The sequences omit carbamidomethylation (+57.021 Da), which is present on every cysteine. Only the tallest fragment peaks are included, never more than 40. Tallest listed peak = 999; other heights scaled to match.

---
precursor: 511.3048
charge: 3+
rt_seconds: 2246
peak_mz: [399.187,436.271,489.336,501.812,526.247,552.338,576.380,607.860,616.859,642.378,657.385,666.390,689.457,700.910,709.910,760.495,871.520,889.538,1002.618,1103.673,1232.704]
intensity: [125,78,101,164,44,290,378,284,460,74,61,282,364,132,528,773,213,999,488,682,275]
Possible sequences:
  LSVETLEALSKLTK, 99%
Modified residues: none; Chemical formula: C68H122N16O23; Error: +3.7 ppm; Matched intensity: 96%; Cleavages seen: 10 of 13; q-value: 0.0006
Matched peaks: 436.271 -> y8-H2O^2+, 489.336 -> y4, 501.812 -> y9^2+, 552.338 -> y10^2+, 576.380 -> y5, 607.860 -> y11-H2O^2+, 616.859 -> y11^2+, 657.385 -> y12-H2O^2+, 666.390 -> y12^2+, 689.457 -> y6, 700.910 -> y13-H2O^2+, 709.910 -> y13^2+, 760.495 -> y7, 871.520 -> y8-H2O, 889.538 -> y8, 1002.618 -> y9, 1103.673 -> y10, 1232.704 -> y11

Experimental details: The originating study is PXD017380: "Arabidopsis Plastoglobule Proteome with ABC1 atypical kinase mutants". Origin (species): Arabidopsis thaliana. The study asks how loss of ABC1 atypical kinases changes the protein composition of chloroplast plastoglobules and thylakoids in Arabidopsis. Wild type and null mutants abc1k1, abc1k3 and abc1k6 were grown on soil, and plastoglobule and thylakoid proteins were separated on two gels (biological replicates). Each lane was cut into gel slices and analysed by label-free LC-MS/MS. Recorded for this sample: strain: Col-0; time: 2.5 weeks growth; medium: soil, 16 hour photoperiod. Enzyme used for proteolysis: trypsin. Tandem mass spectra were obtained on Q Exactive.